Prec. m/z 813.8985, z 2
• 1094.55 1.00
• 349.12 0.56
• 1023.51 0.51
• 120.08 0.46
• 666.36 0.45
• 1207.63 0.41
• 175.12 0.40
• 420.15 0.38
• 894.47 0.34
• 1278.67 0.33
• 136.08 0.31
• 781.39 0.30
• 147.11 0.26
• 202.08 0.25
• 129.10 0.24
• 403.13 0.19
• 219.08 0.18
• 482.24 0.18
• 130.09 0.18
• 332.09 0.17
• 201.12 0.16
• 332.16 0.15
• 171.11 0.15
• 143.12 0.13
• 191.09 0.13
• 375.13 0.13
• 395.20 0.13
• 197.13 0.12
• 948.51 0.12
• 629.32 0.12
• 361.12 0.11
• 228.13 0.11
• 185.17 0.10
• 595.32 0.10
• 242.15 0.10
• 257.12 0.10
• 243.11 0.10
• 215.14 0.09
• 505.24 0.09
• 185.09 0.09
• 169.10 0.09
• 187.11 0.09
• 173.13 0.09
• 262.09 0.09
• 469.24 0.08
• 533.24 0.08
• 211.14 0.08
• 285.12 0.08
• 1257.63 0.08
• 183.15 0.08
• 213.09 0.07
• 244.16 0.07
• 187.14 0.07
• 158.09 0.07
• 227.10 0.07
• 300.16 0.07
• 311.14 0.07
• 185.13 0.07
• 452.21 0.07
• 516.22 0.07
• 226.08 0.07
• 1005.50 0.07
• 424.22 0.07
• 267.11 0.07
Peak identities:
| m/z | ion |
|---|---|
| 175.12 | y1 +R |
| 395.20 | y3 +GY |
| 482.24 | y4 +S |
| 595.32 | y5 +L |
| 666.36 | y6 +A |
| 781.39 | y7 +D |
| 894.47 | y8 +I |
| 1023.51 | y9 +E |
| 1094.55 | y10 +A |
| 1207.63 | y11 +L |
| 1278.67 | y12 +A |
| 202.08 | b2 +SN |
| 349.12 | b3 +M[Oxidation] |
| 420.15 | b4 +A |
| 533.24 | b5 +L |
| 158.09 | y1-NH3 |
| 1005.50 | y9-H2O |
| 332.09 | b3-NH3 |
| 403.13 | b4-NH3 |
| 469.24 | b5-CH4SO |
| 516.22 | b5-NH3 |
| 505.24 | a5 |
| 173.13 | internal LS-CO |
| 185.13 | internal AL |
| 191.09 | internal M[Oxidation]A-CO |
| 201.12 | internal LS |
| 219.08 | internal M[Oxidation]A |
| 262.09 | internal NM[Oxidation] |
| 300.16 | internal IDA |
| 332.16 | internal M[Oxidation]AL |
| 136.08 | imm. Y |
Shortlist:
- SNM[Oxidation]ALAEIDALSGYR [almost certain]
Molecular formula: C68H111N19O25S; Calculated monoisotopic mass: 1625.7719 Da; Mass error: +6.5 ppm; Share of listed intensity explained: 66%; Backbone bonds with an ion: 12 of 14; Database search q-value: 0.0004; Protein match: TEP1-F (tep-1, Q7YTU0); Residues: 1373-1387; Observed mass: 1625.782 Da; Order taken from the database: S1-N2, G13-Y14

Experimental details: The study's record names Caenorhabditis elegans and Homo sapiens. Peptides were generated by digestion with trypsin. Instrument = Q Exactive HF; fragmentation = HCD.